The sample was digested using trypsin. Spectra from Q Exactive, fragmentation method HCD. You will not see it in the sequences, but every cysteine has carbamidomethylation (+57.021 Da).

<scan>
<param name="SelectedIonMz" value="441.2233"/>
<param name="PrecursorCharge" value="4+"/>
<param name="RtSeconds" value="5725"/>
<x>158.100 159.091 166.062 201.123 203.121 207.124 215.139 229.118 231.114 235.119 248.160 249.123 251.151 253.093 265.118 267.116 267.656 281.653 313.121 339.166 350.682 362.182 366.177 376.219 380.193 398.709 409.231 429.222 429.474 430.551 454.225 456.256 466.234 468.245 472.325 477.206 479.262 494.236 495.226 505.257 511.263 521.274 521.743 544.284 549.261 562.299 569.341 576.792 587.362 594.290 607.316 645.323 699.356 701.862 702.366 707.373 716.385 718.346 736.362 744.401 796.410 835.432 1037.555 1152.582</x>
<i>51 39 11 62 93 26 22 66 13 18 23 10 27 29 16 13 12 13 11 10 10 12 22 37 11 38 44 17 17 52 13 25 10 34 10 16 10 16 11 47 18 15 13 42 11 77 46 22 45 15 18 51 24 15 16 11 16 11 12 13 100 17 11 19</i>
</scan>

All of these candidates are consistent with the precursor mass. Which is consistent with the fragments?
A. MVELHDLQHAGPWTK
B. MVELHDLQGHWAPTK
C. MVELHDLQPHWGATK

C
Number of matched b and y ions: 13 for A, 13 for B and 17 for C.

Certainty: 0.99
Peak identities: {"159.091": "imm(W)", "201.123": "int(VE-CO)", "203.121": "a2+", "207.124": "int(PH-CO)", "229.118": "int(VE)", "231.114": "b2+", "235.119": "int(PH)", "248.160": "y2+", "251.151": "int(LH)", "253.093": "int(HD)", "281.653": "y5++", "362.182": "int(ELH-H2O)", "366.177": "int(LHD)", "376.219": "y4+", "380.193": "int(ELH)", "398.709": "y7++", "430.551": "y11+++", "454.225": "y8-NH3++", "468.245": "y12+++", "479.262": "int(VELH)", "494.236": "int(HDLQ)", "511.263": "y13+++", "544.284": "y14+++", "549.261": "int(QPHW)", "562.299": "y5+", "576.792": "y10++", "645.323": "y11++", "699.356": "y6+", "701.862": "y12++", "702.366": "y12++ 13C", "796.410": "y7+", "1037.555": "y9+", "1152.582": "y10+"}